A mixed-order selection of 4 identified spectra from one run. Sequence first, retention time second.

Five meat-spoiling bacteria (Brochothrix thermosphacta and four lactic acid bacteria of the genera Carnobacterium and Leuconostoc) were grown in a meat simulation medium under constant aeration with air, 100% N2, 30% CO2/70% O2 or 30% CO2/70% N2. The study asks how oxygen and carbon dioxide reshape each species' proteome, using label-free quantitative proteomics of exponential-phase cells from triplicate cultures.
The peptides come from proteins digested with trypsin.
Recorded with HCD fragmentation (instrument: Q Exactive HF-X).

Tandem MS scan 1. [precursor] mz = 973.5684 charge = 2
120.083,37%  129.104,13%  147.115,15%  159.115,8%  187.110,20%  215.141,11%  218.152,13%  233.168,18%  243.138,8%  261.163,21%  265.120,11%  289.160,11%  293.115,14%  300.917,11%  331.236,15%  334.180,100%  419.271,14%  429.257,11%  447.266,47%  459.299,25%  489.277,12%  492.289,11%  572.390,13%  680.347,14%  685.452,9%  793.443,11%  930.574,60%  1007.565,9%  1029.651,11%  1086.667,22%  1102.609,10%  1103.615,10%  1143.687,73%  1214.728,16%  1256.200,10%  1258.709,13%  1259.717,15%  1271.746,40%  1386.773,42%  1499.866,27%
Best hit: SVFILN[+0.9840]GAGGVGSTLIQLAK
Conf.: confident
Peak annotations: 334.180 b(3); 1143.687 y(12); 930.574 y(9); 447.266 b(4); 1386.773 y(15); 1271.746 y(14); 120.083 immonium F; 1499.866 y(16); 459.299 y(4); 1086.667 y(11); 261.163 internal FI; 187.110 b(2); 233.168 internal FI-CO; 1214.728 y(13); 147.115 y(1); 331.236 y(3); 419.271 a(4); 572.390 y(5); 129.104 y(1)-H2O; 218.152 y(2); 489.277 internal FILN[+0.9840]; 429.257 b(4)-H2O; 1029.651 y(10); 215.141 internal TL; 159.115 a(2)
RT (min): 65.1

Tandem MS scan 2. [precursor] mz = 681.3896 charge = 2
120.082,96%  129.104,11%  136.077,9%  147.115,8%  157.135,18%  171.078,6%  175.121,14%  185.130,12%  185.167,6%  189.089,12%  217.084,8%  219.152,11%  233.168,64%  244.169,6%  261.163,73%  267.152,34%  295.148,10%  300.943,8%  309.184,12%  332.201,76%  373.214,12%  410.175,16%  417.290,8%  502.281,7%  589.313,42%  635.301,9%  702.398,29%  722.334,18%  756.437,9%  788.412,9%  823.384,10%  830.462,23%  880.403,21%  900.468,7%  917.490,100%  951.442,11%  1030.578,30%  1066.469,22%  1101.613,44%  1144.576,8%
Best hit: FLAISQLSQQAR
Conf.: confident
Peak annotations: 917.490 y(8); 120.082 immonium F; 332.201 b(3); 261.163 b(2); 233.168 a(2); 1101.613 y(10); 589.313 y(5); 1030.578 y(9); 702.398 y(6); 830.462 y(7); 157.135 internal LA-CO; 175.121 y(1); 185.130 internal LA; 756.437 b(7)-NH3; 502.281 y(4); 900.468 y(8)-NH3
RT (min): 49.7

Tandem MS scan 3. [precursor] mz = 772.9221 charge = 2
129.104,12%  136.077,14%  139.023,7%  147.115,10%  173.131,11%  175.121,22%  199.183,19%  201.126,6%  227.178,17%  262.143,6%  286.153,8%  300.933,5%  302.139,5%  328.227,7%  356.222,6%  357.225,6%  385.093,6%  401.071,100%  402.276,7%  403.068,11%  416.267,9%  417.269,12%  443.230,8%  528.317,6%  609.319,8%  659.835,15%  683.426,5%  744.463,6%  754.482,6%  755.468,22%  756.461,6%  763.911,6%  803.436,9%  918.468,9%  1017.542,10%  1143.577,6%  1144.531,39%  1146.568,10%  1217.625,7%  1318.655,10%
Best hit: LLTAEVN[+0.9840]GINKEDK
Conf.: confident
Peak annotations: 199.183 a(2); 227.178 b(2); 659.835 y(12) 2+; 129.104 y(1)-H2O; 1017.542 y(9); 147.115 y(1); 1146.568 y(10); 1318.655 y(12); 918.468 y(8); 803.436 y(7); 328.227 b(3); 1217.625 y(11); 262.143 y(2); 763.911 precursor-H2O 2+; 302.139 internal TAE
RT (min): 39.3

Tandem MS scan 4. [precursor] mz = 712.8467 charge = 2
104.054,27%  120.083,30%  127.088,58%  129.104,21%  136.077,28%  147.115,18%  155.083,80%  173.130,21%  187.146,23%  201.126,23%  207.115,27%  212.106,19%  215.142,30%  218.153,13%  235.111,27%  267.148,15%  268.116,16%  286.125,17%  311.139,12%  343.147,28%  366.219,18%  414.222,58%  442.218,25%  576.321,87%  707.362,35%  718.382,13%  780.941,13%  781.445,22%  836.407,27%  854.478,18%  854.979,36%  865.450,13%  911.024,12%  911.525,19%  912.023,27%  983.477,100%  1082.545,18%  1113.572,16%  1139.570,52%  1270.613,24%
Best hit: GPMGVFEMPNFAK
Conf.: confident
Peak annotations: 983.477 y(8); 576.321 y(5); 155.083 b(2); 414.222 a(5); 127.088 a(2); 1139.570 y(10); 707.362 y(6); 120.083 immonium F; 343.147 b(4); 104.054 immonium M; 836.407 y(7); 442.218 b(5); 1270.613 y(11); 201.126 y(2)-NH3; 129.104 y(1)-H2O; 212.106 internal PN; 1082.545 y(9); 147.115 y(1); 286.125 b(3); 268.116 b(3)-H2O; 218.153 y(2)
RT (min): 57.9